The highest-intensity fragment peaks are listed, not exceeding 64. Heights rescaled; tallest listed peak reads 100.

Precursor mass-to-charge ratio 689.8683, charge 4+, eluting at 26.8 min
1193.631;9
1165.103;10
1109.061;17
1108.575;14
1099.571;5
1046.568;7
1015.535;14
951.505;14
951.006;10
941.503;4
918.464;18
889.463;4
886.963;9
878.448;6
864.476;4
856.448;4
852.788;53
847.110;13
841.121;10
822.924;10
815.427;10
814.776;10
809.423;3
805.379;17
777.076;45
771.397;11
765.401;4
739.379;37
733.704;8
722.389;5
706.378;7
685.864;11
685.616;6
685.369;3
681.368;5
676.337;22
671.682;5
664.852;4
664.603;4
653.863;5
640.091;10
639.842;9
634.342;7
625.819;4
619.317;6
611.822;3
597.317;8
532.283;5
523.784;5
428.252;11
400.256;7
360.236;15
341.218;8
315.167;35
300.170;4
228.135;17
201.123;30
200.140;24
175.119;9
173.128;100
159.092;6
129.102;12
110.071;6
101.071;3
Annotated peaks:
175.119 y1 +R
360.236 y3 +GK
159.092 y4(3+) +D
532.283 y5 +G
619.317 y6 +S
676.337 y7 +G
805.379 y8 +E
918.464 y9 +L
1046.568 y10 +K
523.784 y10(2+)
1193.631 y11 +F
597.317 y11(2+)
653.863 y12(2+) +L
722.389 y13(2+) +H
822.924 y15(2+) +SN
886.963 y16(2+) +Q
951.006 y17(2+) +K
634.342 y17(3+)
1015.535 y18(2+) +E
1108.575 y19(2+) +W
739.379 y19(3+)
1165.103 y20(2+) +L
777.076 y20(3+)
814.776 y21(3+) +I
852.788 y22(3+) +N
639.842 y22(4+)
664.603 y23(4+) +V
201.123 b2 +TV
315.167 b3 +N
428.252 b4 +I
856.448 b7 +LWE
878.448 y16-NH3(2+)
1099.571 y19-H2O(2+)
173.128 a2
400.256 a4
685.369 prec-H2O(4+)
685.616 prec-NH3(4+)
200.140 internal-NI-CO
228.135 internal-NI
300.170 internal-LW
341.218 internal-NIL
101.071 immonium Q
110.071 immonium H
640.091 y22(4+) iso1
664.852 y23(4+) iso1
685.864 prec-NH3(4+) iso1
951.505 y17(2+) iso1
Interpretation: TVNILWEKQSNHLFKLEGSGDGKR
Reliability: confident
Alternatives: -
Chemical formula: C122H194N36O37
Precursor mass error: +1.3 ppm
Intensity explained: 85%
Order not fixed by the main ion series: S10-N11, G22-K23

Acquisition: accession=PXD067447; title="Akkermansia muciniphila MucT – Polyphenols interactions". Organism: Akkermansia muciniphila ATCC BAA-835. Recorded for this sample: strain: MucT (ATCC BAA-835); material: cells; medium: basal medium; treatment: vehicle control; time: 12 h. The peptides result from digestion with trypsin. Peptides were fragmented with HCD and the spectra were recorded on Orbitrap Exploris 480.